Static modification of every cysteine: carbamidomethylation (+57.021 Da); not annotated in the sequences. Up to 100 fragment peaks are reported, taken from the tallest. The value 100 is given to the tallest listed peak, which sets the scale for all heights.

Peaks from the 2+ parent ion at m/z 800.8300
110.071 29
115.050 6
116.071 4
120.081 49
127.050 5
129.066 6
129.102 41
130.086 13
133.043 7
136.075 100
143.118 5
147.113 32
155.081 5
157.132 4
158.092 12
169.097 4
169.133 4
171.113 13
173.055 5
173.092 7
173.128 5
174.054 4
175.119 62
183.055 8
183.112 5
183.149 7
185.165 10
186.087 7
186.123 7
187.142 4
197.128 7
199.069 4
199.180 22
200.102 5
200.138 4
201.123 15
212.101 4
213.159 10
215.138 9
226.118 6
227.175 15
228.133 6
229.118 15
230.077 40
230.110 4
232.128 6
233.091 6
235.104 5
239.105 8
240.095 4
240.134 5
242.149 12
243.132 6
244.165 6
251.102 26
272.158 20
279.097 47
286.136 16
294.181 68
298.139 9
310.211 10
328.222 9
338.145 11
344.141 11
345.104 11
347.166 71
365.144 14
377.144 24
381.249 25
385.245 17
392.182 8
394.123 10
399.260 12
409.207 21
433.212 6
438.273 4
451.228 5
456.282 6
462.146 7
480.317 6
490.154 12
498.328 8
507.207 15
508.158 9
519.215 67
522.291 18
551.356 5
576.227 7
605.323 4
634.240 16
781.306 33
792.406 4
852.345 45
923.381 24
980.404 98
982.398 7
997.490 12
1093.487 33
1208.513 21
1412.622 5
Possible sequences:
1) GGDYDLGAAFDGDGDR - 99%
PTMs: none
Elemental formula: C66H93N19O28
Calculated mass: 1599.6437 Da
Error: +1.1 ppm
Matched intensity: 56%
Bonds covered: 12 of 15
Peaks accounted for:
m/z 175.12: y1+
m/z 347.17: y3+
m/z 519.22: y5+
m/z 634.24: y6+
m/z 781.31: y7+
m/z 852.35: y8+
m/z 923.38: y9+
m/z 980.40: y10+
m/z 1093.49: y11+
m/z 1208.51: y12+
m/z 115.05: b2+
m/z 230.08: b3+
m/z 158.09: y1-NH3+
m/z 490.15: b5-H2O+
m/z 129.07: int GA
m/z 143.12: int LG-CO
m/z 171.11: int LG
m/z 173.06: int GD
m/z 200.10: int GAA
m/z 201.12: int DL-CO
m/z 229.12: int DL
m/z 242.15: int LGA
m/z 251.10: int DY-CO
m/z 279.10: int DY
m/z 286.14: int DLG
m/z 345.10: int DGDG
m/z 392.18: int YDL
m/z 394.12: int DYD
m/z 507.21: int DYDL
m/z 120.08: imm(F)
m/z 136.08: imm(Y)

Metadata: Organisms in this study: Spodoptera frugiperda and Trichoplusia ni. The sample: strain: Sf21; material: cells; extract: tryptic peptides, high pH reversed-phase prefractionated; method: MaxQuant Andromeda peak list, HCD FTMS. Protease: trypsin. Peaks come from MaxQuant's processed lists, in which most multiply charged fragments are given as 1+.